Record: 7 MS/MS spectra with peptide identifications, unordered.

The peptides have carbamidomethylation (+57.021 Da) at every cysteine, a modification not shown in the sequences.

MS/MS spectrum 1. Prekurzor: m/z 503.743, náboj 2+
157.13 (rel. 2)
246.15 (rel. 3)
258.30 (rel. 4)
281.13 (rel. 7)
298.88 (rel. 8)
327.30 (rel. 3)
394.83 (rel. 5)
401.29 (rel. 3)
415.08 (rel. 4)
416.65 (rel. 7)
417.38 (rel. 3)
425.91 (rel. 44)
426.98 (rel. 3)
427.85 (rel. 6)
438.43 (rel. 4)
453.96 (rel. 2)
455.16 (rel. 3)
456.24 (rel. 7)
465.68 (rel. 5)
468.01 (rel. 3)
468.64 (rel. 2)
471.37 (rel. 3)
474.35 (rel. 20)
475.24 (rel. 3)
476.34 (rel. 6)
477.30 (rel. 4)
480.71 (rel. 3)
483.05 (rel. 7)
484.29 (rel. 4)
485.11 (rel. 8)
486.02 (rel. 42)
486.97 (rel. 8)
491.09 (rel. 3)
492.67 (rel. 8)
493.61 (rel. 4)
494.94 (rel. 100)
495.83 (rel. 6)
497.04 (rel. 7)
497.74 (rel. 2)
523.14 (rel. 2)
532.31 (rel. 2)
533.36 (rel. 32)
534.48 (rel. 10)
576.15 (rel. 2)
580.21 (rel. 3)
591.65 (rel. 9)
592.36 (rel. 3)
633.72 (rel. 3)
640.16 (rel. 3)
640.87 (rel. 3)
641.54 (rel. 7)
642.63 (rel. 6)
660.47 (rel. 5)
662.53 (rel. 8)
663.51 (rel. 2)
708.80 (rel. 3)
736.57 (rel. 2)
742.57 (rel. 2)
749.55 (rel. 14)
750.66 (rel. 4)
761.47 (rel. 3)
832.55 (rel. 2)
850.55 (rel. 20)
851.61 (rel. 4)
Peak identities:
476.34 y4
533.36 y5 +G
662.53 y6 +E
749.55 y7 +S
850.55 y8 +T
425.91 y8++
157.13 b2 +GV
258.30 b3 +T
474.35 b5 +SE
660.47 b7 +GE
761.47 b8 +T
327.30 b4-H2O
456.24 b5-H2O
494.94 precursor-H2O++
475.24 b5 M+1
534.48 y5 M+1
663.51 y6 M+1
750.66 y7 M+1
851.61 y8 M+1
Top hit: GVTSEGETAR
Confidence in the match: confident, 99%
PTMs: none

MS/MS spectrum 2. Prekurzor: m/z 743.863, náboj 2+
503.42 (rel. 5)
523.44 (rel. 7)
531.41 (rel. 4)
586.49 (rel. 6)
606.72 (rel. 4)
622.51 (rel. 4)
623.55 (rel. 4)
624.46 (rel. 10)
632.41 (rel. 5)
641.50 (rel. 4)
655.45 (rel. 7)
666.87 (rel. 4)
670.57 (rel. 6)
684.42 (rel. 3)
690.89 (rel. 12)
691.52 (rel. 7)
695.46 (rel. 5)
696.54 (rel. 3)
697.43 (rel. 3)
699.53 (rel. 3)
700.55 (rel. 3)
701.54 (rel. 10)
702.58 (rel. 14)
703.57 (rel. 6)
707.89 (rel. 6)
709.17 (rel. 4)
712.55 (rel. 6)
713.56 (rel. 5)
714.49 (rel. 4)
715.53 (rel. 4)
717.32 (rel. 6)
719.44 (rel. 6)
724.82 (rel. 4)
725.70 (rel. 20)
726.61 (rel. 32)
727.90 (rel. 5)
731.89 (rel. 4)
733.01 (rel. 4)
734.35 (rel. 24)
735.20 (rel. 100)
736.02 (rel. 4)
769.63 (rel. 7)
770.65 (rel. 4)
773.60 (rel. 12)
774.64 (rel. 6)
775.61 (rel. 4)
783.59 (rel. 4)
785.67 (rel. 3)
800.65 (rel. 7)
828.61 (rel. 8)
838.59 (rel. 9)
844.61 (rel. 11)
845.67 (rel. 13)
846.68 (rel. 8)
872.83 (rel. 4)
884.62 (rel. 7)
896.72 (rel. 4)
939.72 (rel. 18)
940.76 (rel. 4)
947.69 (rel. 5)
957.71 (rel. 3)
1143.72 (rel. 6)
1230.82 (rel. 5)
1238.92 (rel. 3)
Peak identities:
523.44 y5
624.46 y6 +T
838.59 y8 +TL
939.72 y9 +T
1143.72 y11 +GF
1230.82 y12 +S
719.44 y7-H2O
531.41 b5-NH3
632.41 b6-NH3
845.67 b8-H2O
735.20 precursor-H2O++
940.76 y9 M+1
Top hit: QQSGFTTLTGDGFK
Confidence in the match: probable, 90%
PTMs: none

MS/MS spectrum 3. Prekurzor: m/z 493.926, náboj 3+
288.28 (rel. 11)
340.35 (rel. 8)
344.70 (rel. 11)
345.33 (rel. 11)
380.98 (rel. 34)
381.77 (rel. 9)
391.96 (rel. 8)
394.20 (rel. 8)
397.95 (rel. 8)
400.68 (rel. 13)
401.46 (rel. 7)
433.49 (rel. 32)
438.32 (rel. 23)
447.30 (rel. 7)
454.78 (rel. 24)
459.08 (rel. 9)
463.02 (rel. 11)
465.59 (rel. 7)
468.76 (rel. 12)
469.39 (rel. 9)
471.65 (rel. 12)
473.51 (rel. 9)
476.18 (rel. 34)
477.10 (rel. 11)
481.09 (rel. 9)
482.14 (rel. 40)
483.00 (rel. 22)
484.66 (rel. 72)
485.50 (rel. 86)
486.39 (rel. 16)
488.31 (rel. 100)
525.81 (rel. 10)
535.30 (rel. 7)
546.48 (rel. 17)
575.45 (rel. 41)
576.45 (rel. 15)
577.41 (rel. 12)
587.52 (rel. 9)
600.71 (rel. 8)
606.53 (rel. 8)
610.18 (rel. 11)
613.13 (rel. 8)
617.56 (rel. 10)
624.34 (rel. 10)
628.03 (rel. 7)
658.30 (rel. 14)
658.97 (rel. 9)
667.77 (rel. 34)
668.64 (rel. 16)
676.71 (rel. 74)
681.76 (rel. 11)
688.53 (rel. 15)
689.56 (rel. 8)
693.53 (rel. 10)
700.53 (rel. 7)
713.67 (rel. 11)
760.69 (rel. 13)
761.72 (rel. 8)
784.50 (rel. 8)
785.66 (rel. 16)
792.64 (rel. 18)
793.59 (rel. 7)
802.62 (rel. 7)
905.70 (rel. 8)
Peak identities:
438.32 y4
575.45 y5 +H
288.28 y5++
688.53 y6 +L
473.51 y9++ +ASV
676.71 y12++ +ENY
535.30 b4
606.53 b5 +A
693.53 b6 +S
905.70 b8 +VL
667.77 b12++
488.31 precursor-H2O+++
576.45 y5 M+1
689.56 y6 M+1
Top hit: KENYASVLHGFSK
Confidence in the match: confident, 99%
PTMs: none
Source protein: Cupin type-1 domain-containing protein (SELMODRAFT_159799, D8SZZ4)
Protein positions: 173-185

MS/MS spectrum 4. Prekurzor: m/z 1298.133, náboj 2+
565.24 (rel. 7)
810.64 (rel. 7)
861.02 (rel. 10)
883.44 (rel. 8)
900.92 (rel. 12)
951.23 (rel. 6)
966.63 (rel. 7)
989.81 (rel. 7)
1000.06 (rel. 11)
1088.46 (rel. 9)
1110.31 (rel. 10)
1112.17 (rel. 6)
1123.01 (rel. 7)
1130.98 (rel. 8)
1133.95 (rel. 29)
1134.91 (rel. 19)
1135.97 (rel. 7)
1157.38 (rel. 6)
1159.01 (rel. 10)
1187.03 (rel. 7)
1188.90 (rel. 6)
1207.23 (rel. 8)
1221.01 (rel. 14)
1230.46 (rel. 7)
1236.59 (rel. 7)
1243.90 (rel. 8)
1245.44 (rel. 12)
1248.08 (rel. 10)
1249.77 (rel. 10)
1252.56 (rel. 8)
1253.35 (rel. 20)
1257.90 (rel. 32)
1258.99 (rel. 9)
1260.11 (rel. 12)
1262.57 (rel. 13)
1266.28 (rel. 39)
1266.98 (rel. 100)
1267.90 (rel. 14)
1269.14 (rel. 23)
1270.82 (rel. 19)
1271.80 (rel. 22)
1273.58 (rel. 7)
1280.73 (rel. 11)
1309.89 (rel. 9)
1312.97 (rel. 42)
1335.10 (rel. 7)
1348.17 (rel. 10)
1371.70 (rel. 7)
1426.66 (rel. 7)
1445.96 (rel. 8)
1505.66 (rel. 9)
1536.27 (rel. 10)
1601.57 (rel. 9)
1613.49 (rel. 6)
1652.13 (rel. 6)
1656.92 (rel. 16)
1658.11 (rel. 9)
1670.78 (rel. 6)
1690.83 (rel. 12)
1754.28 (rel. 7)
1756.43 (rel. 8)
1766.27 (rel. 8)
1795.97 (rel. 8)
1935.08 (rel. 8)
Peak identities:
1133.95 y11
1088.46 y21++
1157.38 b11
1795.97 b17
1134.91 y11 M+1
Top hit: GSQFEFESGTSM(ox)ASPHVTGVAALLR
Confidence in the match: probable, 90%
PTMs: oxidation on M12

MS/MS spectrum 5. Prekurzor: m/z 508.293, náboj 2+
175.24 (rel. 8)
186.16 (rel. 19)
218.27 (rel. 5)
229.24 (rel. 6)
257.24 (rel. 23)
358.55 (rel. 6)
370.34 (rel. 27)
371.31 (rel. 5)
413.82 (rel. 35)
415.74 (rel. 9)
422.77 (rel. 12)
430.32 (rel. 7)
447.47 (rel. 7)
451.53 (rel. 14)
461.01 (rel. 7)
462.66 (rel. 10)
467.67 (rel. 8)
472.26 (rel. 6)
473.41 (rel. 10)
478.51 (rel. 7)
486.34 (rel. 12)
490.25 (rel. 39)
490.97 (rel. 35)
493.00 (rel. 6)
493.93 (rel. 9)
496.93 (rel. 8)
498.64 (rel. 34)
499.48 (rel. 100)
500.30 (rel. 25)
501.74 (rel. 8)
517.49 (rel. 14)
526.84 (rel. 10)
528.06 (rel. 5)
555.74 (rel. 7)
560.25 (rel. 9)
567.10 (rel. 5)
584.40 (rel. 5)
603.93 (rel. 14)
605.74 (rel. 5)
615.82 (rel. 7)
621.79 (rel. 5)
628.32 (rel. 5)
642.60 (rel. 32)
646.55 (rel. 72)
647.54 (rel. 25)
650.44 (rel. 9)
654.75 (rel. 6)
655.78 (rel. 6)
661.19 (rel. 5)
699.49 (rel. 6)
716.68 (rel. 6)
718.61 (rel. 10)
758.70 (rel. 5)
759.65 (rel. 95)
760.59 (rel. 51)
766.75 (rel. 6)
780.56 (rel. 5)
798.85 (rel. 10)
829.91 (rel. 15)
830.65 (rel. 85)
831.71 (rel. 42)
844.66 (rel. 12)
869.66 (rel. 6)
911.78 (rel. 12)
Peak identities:
218.27 y2 +AK
430.32 y4 +LV
517.49 y5 +S
646.55 y6 +E
759.65 y7 +L
830.65 y8 +A
451.53 y9++ +A
186.16 b2 +NA
257.24 b3 +A
370.34 b4 +L
699.49 b7 +ESL
869.66 b9 +VA
780.56 b8-H2O
229.24 a3
371.31 b4 M+1
647.54 y6 M+1
760.59 y7 M+1
831.71 y8 M+1
Top hit: NAALESLVAK
Confidence in the match: confident, 99%
PTMs: none
Source protein: Metallo-beta-lactamase domain-containing protein (SELMODRAFT_140607, D8QRZ4)
Protein positions: 323-332

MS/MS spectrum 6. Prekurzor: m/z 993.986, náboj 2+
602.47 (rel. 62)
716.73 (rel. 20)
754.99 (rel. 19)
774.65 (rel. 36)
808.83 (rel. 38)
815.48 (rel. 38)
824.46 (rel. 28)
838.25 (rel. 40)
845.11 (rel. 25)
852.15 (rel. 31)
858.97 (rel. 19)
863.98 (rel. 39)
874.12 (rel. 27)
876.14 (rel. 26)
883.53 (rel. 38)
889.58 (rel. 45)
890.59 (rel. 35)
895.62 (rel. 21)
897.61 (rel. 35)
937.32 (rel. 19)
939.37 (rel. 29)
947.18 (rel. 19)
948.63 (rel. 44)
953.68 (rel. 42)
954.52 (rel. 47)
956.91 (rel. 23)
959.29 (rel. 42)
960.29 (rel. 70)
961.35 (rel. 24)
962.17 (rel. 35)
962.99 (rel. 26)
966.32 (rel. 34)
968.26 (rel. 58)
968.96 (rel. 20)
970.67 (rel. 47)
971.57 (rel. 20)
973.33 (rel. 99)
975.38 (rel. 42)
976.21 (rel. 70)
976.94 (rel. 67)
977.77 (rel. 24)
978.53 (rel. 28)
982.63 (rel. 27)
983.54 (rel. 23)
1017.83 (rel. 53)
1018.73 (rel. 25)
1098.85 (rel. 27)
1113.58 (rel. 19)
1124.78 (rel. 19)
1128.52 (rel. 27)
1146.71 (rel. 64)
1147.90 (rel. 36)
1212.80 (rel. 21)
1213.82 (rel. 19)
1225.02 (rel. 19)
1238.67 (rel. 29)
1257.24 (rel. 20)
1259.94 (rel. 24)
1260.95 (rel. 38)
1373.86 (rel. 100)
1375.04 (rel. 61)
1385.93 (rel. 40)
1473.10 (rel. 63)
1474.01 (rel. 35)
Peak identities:
602.47 y6
774.65 y8 +GD
889.58 y9 +D
1017.83 y10 +Q
1146.71 y11 +E
1373.86 y13 +NL
970.67 b10
1098.85 b11 +Q
1385.93 b14 +DGD
971.57 b10 M+1
1018.73 y10 M+1
1147.90 y11 M+1
1375.04 y13 M+1
Top hit: GSVDGVVNLEQDGDGPTTVK
Confidence in the match: probable, 90%
PTMs: none
Source protein: Superoxide dismutase [Cu-Zn] (SELMODRAFT_179079, D8SE99)
Protein positions: 70-89

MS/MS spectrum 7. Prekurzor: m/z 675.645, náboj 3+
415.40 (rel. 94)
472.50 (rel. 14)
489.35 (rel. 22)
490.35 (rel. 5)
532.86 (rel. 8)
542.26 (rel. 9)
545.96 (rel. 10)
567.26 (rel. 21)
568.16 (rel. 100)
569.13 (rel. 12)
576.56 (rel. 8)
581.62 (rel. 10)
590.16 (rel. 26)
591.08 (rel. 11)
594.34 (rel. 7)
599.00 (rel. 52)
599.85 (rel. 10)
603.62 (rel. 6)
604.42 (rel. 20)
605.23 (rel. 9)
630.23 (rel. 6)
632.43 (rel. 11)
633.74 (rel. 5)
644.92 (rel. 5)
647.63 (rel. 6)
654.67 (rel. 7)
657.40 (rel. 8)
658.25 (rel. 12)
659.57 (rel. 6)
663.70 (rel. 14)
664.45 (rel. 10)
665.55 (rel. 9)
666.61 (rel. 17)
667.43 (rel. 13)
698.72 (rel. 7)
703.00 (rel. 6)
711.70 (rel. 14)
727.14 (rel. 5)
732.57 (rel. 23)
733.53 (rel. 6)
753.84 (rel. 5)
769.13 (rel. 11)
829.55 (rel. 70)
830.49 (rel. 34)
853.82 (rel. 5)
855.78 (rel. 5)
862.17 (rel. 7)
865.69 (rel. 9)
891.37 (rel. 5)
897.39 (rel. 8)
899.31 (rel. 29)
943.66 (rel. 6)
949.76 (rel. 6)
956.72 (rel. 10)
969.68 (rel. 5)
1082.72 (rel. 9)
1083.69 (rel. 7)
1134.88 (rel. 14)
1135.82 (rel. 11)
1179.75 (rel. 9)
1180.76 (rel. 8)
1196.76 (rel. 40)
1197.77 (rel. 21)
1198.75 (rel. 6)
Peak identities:
489.35 y4
604.42 y5 +D
732.57 y7 +GA
829.55 y8 +P
415.40 y8++
943.66 y9 +N
472.50 y9++
698.72 y13++
855.78 y15++ +WQ
899.31 y16++ +S
956.72 y17++ +D
969.68 b8
1082.72 b9 +L
1196.76 b10 +N
599.00 b10++
647.63 b11++ +P
711.70 b13++ +GA
769.13 b14++ +D
862.17 b15++ +W
657.40 y6-H2O
532.86 b9-H2O++
490.35 y4 M+1
605.23 y5 M+1
733.53 y7 M+1
830.49 y8 M+1
1083.69 b9 M+1
1197.77 b10 M+1
Top hit: LDSWQSHDLNPGADWAGR
Confidence in the match: confident, 99%
PTMs: none

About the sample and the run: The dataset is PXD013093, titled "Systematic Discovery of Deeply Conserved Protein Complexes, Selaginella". The sample analysed here came from Selaginella moellendorffii. Protease for the digest: trypsin. Acquisition instrument: Orbitrap Fusion Lumos. MS2 resolution: low (0.5 m/z tolerance).